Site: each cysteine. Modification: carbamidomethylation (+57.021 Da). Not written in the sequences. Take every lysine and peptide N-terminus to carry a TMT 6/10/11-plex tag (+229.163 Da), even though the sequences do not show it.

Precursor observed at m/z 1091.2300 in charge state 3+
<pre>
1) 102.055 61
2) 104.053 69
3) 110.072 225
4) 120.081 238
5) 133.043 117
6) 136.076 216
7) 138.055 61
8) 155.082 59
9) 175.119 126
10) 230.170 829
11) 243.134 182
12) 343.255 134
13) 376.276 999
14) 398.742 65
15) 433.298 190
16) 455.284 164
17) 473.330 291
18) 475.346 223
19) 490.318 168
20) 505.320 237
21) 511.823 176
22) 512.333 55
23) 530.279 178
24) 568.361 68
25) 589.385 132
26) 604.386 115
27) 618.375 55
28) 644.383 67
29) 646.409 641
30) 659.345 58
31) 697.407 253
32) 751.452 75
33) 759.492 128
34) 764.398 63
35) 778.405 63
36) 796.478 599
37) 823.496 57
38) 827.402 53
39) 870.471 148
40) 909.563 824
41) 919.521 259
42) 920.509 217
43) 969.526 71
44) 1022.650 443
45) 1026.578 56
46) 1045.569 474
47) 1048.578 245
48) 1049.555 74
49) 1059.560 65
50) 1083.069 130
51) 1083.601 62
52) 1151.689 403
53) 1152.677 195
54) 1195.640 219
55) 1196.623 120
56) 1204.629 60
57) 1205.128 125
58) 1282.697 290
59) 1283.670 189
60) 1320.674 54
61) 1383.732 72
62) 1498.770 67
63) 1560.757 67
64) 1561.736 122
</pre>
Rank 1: PIQEVLIEMTDGGVDYSFECIGNVK
P(correct): 0.98
Other possibilities: nothing close
Molecular formula: C139[13C]8H233N31[15N]2O46S2
Monoisotopic mass: 3270.6558 Da
Cleavages seen: 15 of 24
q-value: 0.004
Source protein: Alcohol dehydrogenase class-3 (ADH5, P11766)
Taxon: Homo sapiens
Ions assigned: imm. E = 102.06, imm. M = 104.05, imm. F = 120.08, imm. C(cam) = 133.04, imm. Y = 136.08, intact tag = 230.17, internal IE = 243.13, y(1) = 376.28, internal EVLI = 455.28, y(2) = 475.35, b(3) = 568.36, y(3) = 589.39, y(4) = 646.41, b(4) = 697.41, y(5) = 759.49, b(5) = 796.48, b(6) = 909.56, y(6) = 919.52, b(7) = 1022.65, y(7) = 1048.58, b(8) = 1151.69, y(8) = 1195.64, y(11) = 1560.76

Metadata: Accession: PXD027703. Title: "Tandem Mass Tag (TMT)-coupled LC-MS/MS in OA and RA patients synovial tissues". The sample comes from Homo sapiens. Experimental condition: run type: fraction series; material: synovial tissue; mixed groups: rheumatoid arthritis pools and osteoarthritis pools; extract: high pH reversed-phase peptide fraction. The protease used was trypsin. Which instrument and fragmentation? Q Exactive and HCD.